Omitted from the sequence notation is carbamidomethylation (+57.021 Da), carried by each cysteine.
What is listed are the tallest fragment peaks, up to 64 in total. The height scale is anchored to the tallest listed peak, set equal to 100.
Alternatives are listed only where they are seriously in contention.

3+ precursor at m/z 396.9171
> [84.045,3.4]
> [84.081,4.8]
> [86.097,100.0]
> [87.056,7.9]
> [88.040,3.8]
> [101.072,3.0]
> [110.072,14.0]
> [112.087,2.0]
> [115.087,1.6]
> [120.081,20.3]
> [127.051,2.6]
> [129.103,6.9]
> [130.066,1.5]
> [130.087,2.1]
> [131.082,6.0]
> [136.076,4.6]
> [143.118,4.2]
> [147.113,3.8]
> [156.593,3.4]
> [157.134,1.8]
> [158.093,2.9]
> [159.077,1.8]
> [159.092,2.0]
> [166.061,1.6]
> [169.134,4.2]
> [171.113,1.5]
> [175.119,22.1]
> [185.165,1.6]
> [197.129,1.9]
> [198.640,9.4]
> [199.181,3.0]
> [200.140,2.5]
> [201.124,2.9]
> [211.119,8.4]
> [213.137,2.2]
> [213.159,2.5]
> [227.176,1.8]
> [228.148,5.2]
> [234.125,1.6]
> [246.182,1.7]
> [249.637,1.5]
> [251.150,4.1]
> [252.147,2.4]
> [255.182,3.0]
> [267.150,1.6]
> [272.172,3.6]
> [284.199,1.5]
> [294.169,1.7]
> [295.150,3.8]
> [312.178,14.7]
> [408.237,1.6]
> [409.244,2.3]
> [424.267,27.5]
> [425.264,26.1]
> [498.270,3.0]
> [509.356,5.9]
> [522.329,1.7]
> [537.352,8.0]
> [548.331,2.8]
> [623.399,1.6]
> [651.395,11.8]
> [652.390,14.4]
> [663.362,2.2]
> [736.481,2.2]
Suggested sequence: ARPVINILHR (confident, 99%)
Calculated mass: 1187.7251 Da
Error: +3.7 ppm
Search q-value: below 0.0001
Protein's organism: Mus musculus
Precursor neutral mass: 1187.729 Da
Matched peaks:
- 86.10: imm L/I
- 424.27: b4
- 425.26: y3
- 175.12: y1
- 312.18: y2
- 652.39: y5
- 110.07: imm H
- 651.40: b6
- 211.12: b2-NH3
- 537.35: b5
- 87.06: imm N
- 509.36: a5
- 228.15: b2
- 169.13: int PV-CO
- 251.15: int LH
- 295.15: y2-NH3
- 156.59: y2(2+)
- 199.18: int IL-CO
- 158.09: y1-NH3
- 213.16: int VI
- 213.14: y3(2+)
- 112.09: imm R-NH3
- 197.13: int PV
- 227.18: int IL
- 294.17: y2-H2O
- 623.40: a6
- 408.24: y3-NH3
- 185.17: int VI-CO

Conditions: The analysed material came from Mus musculus. EVs isolated from conditioned media of GAN-KP cells; proteins analysed by LC-MS/MS on a Q Exactive and searched against SwissProt Mus musculus. Recorded for this sample: strain: GAN-KP gastric cancer cells; material: extracellular vesicles from conditioned medium. The peptides come from proteins digested with trypsin. The instrument in this experiment was Q Exactive.